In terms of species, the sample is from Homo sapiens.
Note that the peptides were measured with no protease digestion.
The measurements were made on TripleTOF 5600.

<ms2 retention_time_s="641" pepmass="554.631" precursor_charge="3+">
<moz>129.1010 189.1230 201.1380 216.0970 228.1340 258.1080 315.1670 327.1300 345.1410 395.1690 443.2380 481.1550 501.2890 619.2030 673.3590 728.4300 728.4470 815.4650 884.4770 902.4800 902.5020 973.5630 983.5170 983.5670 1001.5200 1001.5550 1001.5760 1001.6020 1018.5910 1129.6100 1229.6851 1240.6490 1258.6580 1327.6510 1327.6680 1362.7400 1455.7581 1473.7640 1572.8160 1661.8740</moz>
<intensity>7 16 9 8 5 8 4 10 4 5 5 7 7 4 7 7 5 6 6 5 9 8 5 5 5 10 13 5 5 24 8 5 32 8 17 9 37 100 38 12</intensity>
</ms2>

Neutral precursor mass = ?
Neutral mass = 3 × (m/z − 1.00728) = 1660.871 Da.

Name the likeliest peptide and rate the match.
#1 KTAKDALSSVQESQVA	near certain

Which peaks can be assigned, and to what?
| m/z | ion |
|---|---|
| 189.1230 | y2 |
| 728.4300 | b7 |
| 815.4650 | b8 |
| 902.5020 | b9 |
| 1001.5550 | b10 |
| 501.2890 | b10++ |
| 1129.6100 | b11 |
| 1258.6580 | b12 |
| 673.3590 | b13++ |
| 1473.7640 | b14 |
| 1572.8160 | b15 |
| 884.4770 | b9-H2O |
| 443.2380 | b9-NH3++ |
| 983.5670 | b10-H2O |
| 1240.6490 | b12-H2O |
| 1327.6680 | b13-H2O |
| 1455.7581 | b14-H2O |
| 973.5630 | a10 |
| 1661.8740 | precursor |
| 216.0970 | SQ internal |
| 228.1340 | VQ internal |
| 258.1080 | QE internal |
| 315.1670 | AKD internal |
| 327.1300 | QES-H2O internal |
| 345.1410 | QES internal |

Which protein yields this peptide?
Apolipoprotein C-III (APOC3, P02656), residues 41 to 56.